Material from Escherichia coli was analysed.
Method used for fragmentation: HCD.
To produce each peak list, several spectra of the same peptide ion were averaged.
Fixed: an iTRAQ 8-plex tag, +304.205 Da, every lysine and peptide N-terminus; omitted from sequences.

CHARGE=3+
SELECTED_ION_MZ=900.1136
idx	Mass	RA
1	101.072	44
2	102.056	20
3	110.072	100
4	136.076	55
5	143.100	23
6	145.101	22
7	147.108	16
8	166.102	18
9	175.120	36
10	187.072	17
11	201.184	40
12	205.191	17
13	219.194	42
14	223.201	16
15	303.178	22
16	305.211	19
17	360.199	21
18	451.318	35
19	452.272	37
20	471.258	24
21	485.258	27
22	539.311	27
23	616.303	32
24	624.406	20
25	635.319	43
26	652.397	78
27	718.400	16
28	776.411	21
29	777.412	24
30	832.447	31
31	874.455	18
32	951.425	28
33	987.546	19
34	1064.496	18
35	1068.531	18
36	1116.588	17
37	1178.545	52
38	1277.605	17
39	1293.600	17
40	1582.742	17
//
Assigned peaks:
m/z 175.120: y1 +R
m/z 303.178: y2 +Q
m/z 874.455: y7
m/z 987.546: y8 +L
m/z 718.400: b4
m/z 832.447: b5 +N
m/z 485.258: b6++ +H
m/z 1116.588: b7 +F
m/z 616.303: b8++ +D
m/z 1582.742: b11 +TSY
m/z 101.072: immonium Q
m/z 102.056: immonium E
m/z 110.072: immonium H
m/z 136.076: immonium Y
m/z 305.211: intact tag
Best hit: NAVENHFDTSYELESLLEQR
Posterior probability: 0.99
Molecular formula: C110[13C]7H180N31[15N]O41
Cleavages seen: 10 of 19
From protein: UTP--glucose-1-phosphate uridylyltransferase (galF, P0AAB6)
Location: 61-80
Order taken from the database: N1-E4, T9-Y11, E14-E18